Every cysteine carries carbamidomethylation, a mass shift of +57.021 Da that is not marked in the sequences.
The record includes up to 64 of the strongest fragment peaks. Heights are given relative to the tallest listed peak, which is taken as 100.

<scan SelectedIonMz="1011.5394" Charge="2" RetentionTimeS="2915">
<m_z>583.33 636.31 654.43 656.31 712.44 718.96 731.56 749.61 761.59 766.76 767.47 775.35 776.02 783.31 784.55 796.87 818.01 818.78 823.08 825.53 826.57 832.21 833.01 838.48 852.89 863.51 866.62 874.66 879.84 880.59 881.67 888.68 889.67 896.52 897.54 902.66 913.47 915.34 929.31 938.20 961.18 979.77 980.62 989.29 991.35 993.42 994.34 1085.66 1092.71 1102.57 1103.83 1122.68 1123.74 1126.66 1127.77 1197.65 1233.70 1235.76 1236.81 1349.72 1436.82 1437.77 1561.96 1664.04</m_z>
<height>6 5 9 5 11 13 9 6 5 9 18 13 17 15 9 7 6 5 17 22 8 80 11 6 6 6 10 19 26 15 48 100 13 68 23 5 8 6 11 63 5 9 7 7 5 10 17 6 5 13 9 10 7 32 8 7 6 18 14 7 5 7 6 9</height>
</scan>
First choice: LPERSELAPEINEALIVE - confident
Modifications: none
Elemental formula: C89H148N22O31
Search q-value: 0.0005
Source protein: Small ribosomal subunit protein uS4 (rpsD, P21466)
Protein positions: 179-196
Organism: Bacillus subtilis
Peptide ends: one end was not made by the enzyme
Fragment assignments: 888.68 [b16^2] | 832.21 [b15^2] | 896.52 [b8] | 938.20 [b17^2] | 1126.66 [y10] | 897.54 [b8+i] | 825.53 [b7] | 1235.76 [b11] | 1236.81 [b11+i] | 712.44 [b6] | 1122.68 [b10] | 826.57 [b7+i] | 1127.77 [y10+i] | 1349.72 [b12] | 1123.74 [b10+i] | 1197.65 [y11] | 583.33 [b5]

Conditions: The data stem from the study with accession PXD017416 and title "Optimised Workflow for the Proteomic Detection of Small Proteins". This one is from Bacillus subtilis subsp. subtilis str. 168. Sample conditions: strain: 168 trp+; material: cells (intracellular proteins); extract: Arg-C digest; method: LTQ Orbitrap Elite, CID. Fragmentation by CID. The fragment scans are low resolution (about ±0.5 m/z).